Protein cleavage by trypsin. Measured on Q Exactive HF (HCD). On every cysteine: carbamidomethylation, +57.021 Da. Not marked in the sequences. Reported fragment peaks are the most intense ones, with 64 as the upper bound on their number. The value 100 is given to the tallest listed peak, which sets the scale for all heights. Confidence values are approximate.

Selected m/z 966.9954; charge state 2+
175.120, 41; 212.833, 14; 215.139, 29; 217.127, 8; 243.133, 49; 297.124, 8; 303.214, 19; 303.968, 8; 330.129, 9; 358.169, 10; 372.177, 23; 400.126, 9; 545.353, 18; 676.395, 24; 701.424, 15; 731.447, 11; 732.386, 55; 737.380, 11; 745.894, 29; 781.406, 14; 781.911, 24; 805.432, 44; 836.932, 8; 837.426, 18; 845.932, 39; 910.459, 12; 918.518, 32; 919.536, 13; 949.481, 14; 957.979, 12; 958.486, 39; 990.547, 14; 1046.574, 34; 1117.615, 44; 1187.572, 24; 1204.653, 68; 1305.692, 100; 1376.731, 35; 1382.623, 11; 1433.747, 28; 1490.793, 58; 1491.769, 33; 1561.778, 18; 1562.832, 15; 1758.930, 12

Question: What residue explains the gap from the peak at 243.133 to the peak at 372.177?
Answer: They sit 129.044 apart, and that matches glutamate (E) (residue mass 129.043).

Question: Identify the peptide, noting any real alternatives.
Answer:
- LEEAGGATSAQIEMNKKR - 99%

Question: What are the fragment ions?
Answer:
mz,ion
175.120,y1
303.214,y2
545.353,y4
676.395,y5
805.432,y6
918.518,y7
1046.574,y8
1117.615,y9
1204.653,y10
1305.692,y11
1376.731,y12
1433.747,y13
1490.793,y14
745.894,y14(2+)
781.406,y15(2+)
845.932,y16(2+)
910.459,y17(2+)
243.133,b2
372.177,b3
737.380,y14-NH3(2+)
836.932,y16-H2O(2+)
837.426,y16-NH3(2+)
215.139,a2
957.979,precursor-H2O(2+)
958.486,precursor-NH3(2+)
330.129,EEA internal
781.911,y15(2+) iso1

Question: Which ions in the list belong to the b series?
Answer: b2 and b3.

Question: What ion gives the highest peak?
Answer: That peak, m/z 1305.692, is y11: the last 11 residues (TSAQIEMNKKR), charge 1+.

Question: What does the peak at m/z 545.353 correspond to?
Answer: At m/z 545.353 the ion is y4, which denotes the last 4 residues (NKKR), charge 1+.